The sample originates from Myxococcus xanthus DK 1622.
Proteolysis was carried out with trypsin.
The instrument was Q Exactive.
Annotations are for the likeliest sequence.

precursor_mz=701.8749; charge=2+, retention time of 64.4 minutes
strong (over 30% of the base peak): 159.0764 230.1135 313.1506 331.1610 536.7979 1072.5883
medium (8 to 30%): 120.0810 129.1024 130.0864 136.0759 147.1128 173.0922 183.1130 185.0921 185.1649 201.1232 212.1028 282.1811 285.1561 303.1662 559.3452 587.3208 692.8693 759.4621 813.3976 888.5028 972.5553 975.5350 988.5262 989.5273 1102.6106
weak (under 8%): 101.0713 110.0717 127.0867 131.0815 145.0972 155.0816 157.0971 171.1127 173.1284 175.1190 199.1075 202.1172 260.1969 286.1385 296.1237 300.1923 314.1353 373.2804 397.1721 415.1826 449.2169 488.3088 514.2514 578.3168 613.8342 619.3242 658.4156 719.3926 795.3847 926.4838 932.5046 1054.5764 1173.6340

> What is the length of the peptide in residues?
Residue count: 14.

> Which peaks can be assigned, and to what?
y1 +K 147.11, y2 +I 260.20, y3 +L 373.28, y4 +D 488.31, y5 +A 559.35, y6 +V 658.42, y7 +T 759.46, y8 +E 888.50, y9 +S 975.54, y10 +P 1072.59, y10 2+ 536.80, y11 +T 1173.63, y11 2+ 587.32, b2 +TG 159.08, b3 +A 230.11, b4 +T 331.16, y1-H2O 129.10, y1-NH3 130.09, y10-H2O 1054.58, y11-H2O 2+ 578.32, y12-H2O 2+ 613.83, b3-H2O 212.10, b4-H2O 313.15, a2 131.08, a3 202.12, a4 303.17, prec-H2O 2+ 692.87, int AT-CO 145.10, int AT-H2O 155.08, int PS-CO 157.10, int VA 171.11, int AT 173.09, int PS 185.09, int TP 199.11, int TPS 286.14, int PSE-H2O 296.12, int PSE 314.14, int TPSE 415.18, int PSETV 514.25

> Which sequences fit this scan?
TGATPSETVADLIK
Confidence in the match: 99%
Likely interfering peptide: VTVIGGGVVGLC[+57.0215]AAK, charge 2, m/z 700.90; its peaks: b2 201.12, b3 300.19, y4 449.22, y6 619.32, y11 988.53